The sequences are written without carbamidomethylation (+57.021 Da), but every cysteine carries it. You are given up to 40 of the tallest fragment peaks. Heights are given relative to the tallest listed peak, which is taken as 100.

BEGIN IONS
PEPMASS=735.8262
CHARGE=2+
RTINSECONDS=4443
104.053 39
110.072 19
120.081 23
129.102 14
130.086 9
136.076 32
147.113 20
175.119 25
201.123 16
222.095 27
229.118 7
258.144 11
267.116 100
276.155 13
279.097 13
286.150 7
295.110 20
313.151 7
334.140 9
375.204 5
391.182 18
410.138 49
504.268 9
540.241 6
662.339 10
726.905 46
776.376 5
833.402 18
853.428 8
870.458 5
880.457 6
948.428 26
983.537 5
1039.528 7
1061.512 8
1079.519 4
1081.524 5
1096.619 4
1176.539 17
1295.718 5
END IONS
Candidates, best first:
* MYDIDGNGTIDEK (near certain, 99%)
PTMs: none; Monoisotopic mass: 1469.6344 Da; Matched intensity: 67%; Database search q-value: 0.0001; From protein: Neuronal calcium sensor 2 (ncs-2, P36609); Position in protein: 109-121; Stretches of unproven order: M1-Y2, G8-T9
Fragment annotation:
104.053: Imm-M
129.102: y1-H2O
130.086: y1-NH3
136.076: Imm-Y
147.113: y1
201.123: internal DI-CO
229.118: internal DI
258.144: y2-H2O
267.116: a2
276.155: y2
279.097: internal YD
295.110: b2
391.182: y3
410.138: b3
504.268: y4
662.339: y6
776.376: y7
833.402: y8
948.428: y9
1061.512: y10
1176.539: y11

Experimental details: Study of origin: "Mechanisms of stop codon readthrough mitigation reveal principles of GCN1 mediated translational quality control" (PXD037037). The study covers Caenorhabditis elegans and Homo sapiens. Enzyme used for proteolysis: trypsin. MS/MS on Q Exactive HF, fragmentation by HCD.